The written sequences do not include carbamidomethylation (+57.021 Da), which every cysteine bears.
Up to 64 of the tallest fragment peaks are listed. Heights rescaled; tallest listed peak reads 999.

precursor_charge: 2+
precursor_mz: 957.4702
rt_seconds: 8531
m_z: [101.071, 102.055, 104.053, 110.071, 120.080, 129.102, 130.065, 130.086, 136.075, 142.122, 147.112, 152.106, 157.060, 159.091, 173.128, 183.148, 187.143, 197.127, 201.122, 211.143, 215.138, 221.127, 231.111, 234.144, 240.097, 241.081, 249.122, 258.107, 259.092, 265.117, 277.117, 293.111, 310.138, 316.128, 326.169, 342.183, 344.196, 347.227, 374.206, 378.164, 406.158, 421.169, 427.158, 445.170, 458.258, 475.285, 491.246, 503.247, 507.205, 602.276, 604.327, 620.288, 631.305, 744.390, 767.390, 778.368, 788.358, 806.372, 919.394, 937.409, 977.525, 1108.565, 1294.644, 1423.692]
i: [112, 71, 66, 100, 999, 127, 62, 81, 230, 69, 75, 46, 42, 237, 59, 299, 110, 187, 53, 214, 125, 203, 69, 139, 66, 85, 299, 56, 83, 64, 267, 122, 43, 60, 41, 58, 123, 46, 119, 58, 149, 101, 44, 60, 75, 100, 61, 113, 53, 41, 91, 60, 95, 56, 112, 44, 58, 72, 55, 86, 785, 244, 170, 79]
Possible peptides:
* LTFEEWMPIYEQLSK (confidence 99%)
Modified residues: none | Formula: C90H132N18O26S | Precursor mass error: -1.2 ppm | Intensity explained: 95% | Cleavages seen: 11 of 14 | Protein's organism: Brugia malayi | Neutral mass: 1912.926 Da
Interpreted peaks:
- Imm-Q, 101.07
- Imm-E, 102.06
- Imm-M, 104.05
- Imm-F, 120.08
- y1-18, 129.10
- y1-17, 130.09
- Imm-Y, 136.08
- y1, 147.11
- Imm-W, 159.09
- int. LS-28, 173.13
- int. PI-28, 183.15
- a2, 187.14
- b2-18, 197.13
- int. LS, 201.12
- int. PI, 211.14
- b2, 215.14
- int. TF-28, 221.13
- int. TF-18, 231.11
- y2, 234.14
- int. EQ-18, 240.10
- int. EE-18, 241.08
- int. TF, 249.12
- int. EQ, 258.11
- int. EE, 259.09
- int. YE-28, 265.12
- int. FE, 277.12
- int. YE, 293.11
- int. EW, 316.13
- int. MPI, 342.18
- b3-18, 344.20
- y3, 347.23
- int. PIY, 374.21
- int. TFE, 378.16
- int. FEE, 406.16
- int. YEQ, 421.17
- int. EEW-18, 427.16
- int. EEW, 445.17
- y4-17, 458.26
- y4, 475.29
- b4, 491.25
- int. PIYE, 503.25
- int. TFEE, 507.21
- b5-18, 602.28
- y5, 604.33
- b5, 620.29
- int. PIYEQ, 631.31
- int. PIYEQL, 744.39
- y6, 767.39
- a6, 778.37
- b6-18, 788.36
- b6, 806.37
- b7-18, 919.39
- b7, 937.41
- y8, 977.53
- y9, 1108.57
- y10, 1294.64
- y11, 1423.69

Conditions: Taxonomy: Brugia malayi. Recorded for this sample: material: microfilariae; time: microfilariae; treatment: PNGase F deglycosylation in 18O water; extract: total tryptic peptides (no enrichment). Digestion protease: trypsin. Peptides were fragmented with HCD and the spectra were recorded on Q Exactive.